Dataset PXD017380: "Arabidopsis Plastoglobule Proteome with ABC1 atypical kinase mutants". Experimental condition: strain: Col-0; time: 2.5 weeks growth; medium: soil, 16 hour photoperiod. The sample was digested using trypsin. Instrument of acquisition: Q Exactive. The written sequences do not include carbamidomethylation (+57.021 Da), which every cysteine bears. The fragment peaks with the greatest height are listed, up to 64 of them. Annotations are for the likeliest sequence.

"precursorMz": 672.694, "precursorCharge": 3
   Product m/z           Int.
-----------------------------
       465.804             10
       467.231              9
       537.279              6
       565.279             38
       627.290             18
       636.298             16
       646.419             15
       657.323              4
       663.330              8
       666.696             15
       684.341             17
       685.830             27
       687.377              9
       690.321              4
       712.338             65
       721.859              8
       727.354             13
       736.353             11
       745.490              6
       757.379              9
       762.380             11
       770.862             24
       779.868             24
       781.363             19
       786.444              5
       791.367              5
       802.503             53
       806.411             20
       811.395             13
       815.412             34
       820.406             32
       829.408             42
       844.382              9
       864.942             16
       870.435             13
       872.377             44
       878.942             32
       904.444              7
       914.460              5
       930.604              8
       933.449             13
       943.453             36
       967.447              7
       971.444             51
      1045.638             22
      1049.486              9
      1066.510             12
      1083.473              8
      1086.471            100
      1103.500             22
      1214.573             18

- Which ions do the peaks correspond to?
  646.419 [y6], 745.490 [y7], 802.503 [y8], 930.604 [y9], 465.804 [y9++], 1045.638 [y10], 565.279 [b5], 712.338 [b6], 872.377 [b7], 971.444 [b8], 1086.471 [b9], 1214.573 [b10], 636.298 [b11++], 685.830 [b12++], 736.353 [b13++], 779.868 [b14++], 829.408 [b15++], 878.942 [b16++], 627.290 [b11-H2O++], 727.354 [b13-H2O++], 770.862 [b14-H2O++], 820.406 [b15-H2O++], 870.435 [b16-NH3++], 537.279 [a5], 844.382 [a7], 943.453 [a8], 666.696 [precursor-H2O+++]

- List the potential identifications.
  1) RSGTYFCVDKGVTSVVIK 0.99

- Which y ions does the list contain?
  y6, y7, y8, y9 and y10.